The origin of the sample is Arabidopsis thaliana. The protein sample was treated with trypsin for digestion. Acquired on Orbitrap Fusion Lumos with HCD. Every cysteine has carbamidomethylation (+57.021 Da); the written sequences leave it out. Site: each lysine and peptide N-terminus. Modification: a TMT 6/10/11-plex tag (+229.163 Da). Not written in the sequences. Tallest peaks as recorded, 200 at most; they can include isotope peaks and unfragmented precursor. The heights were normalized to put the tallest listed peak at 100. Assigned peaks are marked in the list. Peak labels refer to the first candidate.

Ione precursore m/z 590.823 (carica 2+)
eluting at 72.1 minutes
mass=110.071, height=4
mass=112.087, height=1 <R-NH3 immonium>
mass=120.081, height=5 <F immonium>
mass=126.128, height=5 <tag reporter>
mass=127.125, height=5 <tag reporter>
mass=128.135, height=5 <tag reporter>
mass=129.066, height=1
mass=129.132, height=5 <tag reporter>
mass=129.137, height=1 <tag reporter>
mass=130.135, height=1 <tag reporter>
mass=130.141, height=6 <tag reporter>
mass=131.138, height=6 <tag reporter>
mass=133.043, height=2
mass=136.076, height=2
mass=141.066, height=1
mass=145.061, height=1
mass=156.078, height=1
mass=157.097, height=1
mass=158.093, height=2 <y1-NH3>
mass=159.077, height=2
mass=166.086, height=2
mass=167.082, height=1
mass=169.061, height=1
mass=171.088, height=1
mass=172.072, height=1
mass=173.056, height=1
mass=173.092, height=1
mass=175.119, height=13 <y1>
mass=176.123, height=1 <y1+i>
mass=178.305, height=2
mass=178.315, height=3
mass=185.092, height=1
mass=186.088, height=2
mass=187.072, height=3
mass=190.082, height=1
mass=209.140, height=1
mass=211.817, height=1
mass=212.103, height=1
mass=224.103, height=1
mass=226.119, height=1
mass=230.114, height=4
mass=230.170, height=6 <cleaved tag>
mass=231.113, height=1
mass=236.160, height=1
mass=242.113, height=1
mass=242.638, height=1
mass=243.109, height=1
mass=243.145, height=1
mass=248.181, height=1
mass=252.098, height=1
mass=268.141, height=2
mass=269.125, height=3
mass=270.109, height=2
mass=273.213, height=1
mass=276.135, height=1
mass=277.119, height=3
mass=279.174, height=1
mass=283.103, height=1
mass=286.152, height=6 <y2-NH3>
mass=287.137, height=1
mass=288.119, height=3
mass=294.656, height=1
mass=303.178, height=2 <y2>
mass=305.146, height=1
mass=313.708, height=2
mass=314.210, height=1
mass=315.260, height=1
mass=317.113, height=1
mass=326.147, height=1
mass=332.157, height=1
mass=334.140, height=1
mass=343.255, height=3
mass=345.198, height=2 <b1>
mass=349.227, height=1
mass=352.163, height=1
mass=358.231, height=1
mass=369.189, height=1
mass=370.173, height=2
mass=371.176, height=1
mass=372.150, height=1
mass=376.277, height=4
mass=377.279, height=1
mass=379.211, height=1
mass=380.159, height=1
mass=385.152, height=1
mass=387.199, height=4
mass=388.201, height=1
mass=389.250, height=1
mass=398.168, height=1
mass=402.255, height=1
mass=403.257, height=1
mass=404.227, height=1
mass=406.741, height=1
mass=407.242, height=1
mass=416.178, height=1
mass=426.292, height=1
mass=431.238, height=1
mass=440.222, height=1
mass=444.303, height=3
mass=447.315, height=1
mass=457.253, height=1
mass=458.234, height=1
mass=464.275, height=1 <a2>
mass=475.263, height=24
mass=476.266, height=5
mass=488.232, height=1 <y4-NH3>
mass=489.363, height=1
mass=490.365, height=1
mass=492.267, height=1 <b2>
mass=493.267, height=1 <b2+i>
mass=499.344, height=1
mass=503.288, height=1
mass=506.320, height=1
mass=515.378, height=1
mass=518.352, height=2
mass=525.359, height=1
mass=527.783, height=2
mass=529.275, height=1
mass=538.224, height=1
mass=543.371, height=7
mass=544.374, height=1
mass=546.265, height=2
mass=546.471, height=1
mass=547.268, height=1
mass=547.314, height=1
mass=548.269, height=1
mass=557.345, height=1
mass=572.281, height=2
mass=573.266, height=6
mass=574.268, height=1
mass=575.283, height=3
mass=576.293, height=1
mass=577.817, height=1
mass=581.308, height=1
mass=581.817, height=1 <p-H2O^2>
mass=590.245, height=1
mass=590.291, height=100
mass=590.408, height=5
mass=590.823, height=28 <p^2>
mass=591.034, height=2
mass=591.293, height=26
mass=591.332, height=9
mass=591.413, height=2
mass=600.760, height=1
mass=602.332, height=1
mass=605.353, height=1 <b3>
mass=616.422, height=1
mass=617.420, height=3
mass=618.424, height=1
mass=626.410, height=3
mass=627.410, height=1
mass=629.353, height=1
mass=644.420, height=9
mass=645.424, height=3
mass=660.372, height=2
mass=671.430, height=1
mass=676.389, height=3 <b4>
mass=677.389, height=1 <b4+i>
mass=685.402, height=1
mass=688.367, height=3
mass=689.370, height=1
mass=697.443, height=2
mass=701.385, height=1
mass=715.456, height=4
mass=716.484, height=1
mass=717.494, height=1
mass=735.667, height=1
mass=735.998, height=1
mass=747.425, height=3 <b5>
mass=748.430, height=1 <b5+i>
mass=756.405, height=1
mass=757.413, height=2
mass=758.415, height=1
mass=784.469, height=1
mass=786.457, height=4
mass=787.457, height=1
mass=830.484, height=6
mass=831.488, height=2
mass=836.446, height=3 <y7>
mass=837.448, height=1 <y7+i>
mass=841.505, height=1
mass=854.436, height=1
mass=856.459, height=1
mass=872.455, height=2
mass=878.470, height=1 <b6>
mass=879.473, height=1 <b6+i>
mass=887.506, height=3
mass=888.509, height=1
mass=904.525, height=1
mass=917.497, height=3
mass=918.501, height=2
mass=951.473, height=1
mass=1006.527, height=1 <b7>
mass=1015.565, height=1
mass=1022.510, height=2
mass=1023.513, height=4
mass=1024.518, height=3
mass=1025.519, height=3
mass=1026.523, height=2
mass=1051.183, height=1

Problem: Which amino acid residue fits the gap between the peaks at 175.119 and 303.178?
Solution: A gap of 128.059 fits glutamine (Q), residue mass 128.059.

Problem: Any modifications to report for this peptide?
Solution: No, none.

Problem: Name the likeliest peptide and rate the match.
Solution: DFLAAMQR
Conf.: 99%
Other contenders: none in contention

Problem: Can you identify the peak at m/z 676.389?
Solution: The identity of the m/z 676.389 peak is b4: the first 4 residues (DFLA), charge 1+.

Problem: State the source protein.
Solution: Large ribosomal subunit protein uL4c (RPL4, O50061), residues 191 to 198 (shared; other genes: 2).

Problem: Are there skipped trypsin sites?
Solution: There are none.